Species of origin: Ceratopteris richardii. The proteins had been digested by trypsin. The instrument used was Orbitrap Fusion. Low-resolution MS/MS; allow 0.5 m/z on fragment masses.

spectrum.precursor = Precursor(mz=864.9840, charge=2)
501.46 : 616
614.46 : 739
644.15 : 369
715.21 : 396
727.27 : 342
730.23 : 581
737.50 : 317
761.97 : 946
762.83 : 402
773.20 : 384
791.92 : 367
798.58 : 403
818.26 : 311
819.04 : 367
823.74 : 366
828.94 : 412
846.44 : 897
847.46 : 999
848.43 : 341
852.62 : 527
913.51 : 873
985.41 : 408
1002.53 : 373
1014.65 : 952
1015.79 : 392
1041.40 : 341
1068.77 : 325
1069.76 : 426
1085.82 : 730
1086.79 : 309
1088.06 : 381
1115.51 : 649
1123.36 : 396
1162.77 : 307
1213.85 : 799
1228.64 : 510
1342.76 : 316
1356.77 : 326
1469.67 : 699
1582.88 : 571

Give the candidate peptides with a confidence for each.
AIAMEQATDALIQLIK (confident, 99%)

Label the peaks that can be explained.
ion	m/z
y9	1014.65
y8	913.51
y11	1213.85
y5	614.46
y10	1085.82
b14	1469.67
b11	1115.51
y4	501.46
b15	1582.88
b12	1228.64
y7	798.58
b7	715.21
y9 isotope	1015.79
y14 2+	773.20
b10	1002.53
b6	644.15
b13	1356.77
y13 2+	737.50
y12	1342.76
y10 isotope	1086.79

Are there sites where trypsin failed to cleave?
No missed cleavages.